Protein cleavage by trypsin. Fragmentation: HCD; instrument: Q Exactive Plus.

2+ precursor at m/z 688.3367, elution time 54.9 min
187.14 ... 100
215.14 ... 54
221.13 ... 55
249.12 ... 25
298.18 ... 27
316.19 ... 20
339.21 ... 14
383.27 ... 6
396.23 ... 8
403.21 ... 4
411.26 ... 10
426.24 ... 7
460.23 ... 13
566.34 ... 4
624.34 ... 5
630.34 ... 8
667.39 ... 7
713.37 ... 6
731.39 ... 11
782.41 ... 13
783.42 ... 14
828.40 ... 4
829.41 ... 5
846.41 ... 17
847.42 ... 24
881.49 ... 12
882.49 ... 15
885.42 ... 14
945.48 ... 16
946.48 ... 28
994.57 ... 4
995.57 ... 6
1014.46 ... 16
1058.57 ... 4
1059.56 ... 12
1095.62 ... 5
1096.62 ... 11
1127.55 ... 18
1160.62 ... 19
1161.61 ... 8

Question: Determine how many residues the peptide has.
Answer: The peptide is 12 residues long.

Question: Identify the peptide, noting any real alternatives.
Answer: TFLEGDWTSPSK(+8), probability 99%

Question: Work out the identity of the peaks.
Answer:
- 221.13: a2+
- 249.12: b2+
- 1127.55: y10+
- 1014.46: y9+
- 885.42: y8+
- 339.21: y3+
- 426.24: y4+
- 713.37: y6+
- 828.40: y7+

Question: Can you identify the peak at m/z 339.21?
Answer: Ion: y3+. m/z: 339.21. Corresponds to the last 3 residues (PSK), charge 1+.

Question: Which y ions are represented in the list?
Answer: y3, y4, y6, y7, y8, y9 and y10.

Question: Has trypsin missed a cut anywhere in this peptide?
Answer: No, none.

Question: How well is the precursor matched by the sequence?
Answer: Theoretical m/z 688.3346; mass error +3.0 ppm.